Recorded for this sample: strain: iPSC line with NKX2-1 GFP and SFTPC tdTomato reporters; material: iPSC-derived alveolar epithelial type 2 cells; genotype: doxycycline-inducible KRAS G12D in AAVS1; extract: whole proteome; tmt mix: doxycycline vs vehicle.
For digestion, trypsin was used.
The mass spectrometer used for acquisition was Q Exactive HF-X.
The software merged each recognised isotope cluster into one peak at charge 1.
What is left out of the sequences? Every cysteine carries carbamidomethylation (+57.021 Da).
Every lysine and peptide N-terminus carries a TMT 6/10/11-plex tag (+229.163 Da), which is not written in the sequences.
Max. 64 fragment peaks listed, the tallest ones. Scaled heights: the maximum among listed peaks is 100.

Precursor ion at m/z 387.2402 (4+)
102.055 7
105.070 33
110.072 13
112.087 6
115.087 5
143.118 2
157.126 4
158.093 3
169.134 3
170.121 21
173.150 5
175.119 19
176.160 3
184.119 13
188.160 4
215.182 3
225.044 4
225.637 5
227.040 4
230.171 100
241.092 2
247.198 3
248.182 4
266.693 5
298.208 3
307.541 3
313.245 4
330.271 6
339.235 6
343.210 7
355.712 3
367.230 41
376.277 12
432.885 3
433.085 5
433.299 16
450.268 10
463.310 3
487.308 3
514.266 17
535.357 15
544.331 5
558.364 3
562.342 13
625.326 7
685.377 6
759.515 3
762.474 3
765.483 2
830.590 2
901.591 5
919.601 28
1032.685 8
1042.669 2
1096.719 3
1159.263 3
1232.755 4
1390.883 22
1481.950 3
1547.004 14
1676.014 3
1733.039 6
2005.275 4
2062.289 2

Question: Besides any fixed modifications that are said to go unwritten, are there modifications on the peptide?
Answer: Yes, the peptide has oxidation on M2.

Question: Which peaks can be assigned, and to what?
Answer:
376.277,y1 +K
433.299,y2 +G
562.342,y3 +E
919.601,y4 +K
1032.685,y5 +L
367.230,b1 +H
184.119,b1++
514.266,b2 +M[+15.9949]
544.331,y3-H2O
901.591,y4-H2O
450.268,b2-CH4SO
339.235,a1
102.055,E immonium
110.072,H immonium
230.171,intact tag

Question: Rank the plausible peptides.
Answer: HM[+15.9949]LKEGK - secure

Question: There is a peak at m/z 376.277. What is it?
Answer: m/z 376.277 = y1; the last residue (K), charge 1+.